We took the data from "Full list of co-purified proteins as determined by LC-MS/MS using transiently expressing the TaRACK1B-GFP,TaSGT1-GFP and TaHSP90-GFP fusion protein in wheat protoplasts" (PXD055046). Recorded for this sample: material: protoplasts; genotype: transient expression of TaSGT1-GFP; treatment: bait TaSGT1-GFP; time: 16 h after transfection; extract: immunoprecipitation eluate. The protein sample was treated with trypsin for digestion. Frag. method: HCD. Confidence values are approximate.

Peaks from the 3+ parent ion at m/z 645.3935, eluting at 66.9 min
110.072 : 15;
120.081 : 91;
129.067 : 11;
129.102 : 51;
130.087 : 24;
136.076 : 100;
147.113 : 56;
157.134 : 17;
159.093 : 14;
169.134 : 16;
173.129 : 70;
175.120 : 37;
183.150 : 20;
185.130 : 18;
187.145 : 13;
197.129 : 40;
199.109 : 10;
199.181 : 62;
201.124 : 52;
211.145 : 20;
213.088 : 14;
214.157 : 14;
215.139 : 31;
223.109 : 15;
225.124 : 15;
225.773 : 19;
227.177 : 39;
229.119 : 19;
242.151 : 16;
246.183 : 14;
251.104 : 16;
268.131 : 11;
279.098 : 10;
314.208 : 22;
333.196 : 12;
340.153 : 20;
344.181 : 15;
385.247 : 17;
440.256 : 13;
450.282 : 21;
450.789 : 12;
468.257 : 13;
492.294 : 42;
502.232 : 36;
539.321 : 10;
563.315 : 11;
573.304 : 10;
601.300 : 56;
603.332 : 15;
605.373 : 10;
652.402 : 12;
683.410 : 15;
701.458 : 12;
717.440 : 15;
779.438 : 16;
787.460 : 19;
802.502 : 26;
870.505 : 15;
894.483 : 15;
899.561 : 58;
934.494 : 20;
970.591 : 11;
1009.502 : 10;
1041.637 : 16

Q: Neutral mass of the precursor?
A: Using (m/z − 1.00728) × 3, the mass is 1933.159 Da.

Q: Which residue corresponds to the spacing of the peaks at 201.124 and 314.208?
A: Observed 113.084, residue mass 113.084, matched to leucine or isoleucine (L/I).

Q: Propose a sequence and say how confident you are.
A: SLLALQGPLAAPTLQVLTK
Match confidence: confident, 99%

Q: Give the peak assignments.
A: a2 at 173.129 | y8 at 899.561 | y1 at 147.113 | b2 at 201.124 | y1-H2O at 129.102 | y7 at 802.502 | y1-NH3 at 130.087 | b3 at 314.208 | y8 2+ at 450.282 | b4 at 385.247 | y10 at 1041.637 | b7 at 683.410 | int PTLQVL at 652.402 | y6 at 701.458 | y9 at 970.591 | int PTLQV at 539.321

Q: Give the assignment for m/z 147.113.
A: The ion at m/z 147.113 is y1, corresponding to the last residue (K), charge 1+.

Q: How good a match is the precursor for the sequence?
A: The calculated m/z is 645.3943, so the error is -1.3 ppm.

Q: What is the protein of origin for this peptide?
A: Aminomethyltransferase (CFC21_025505, A0A9R1JBC1), residues 189 to 207.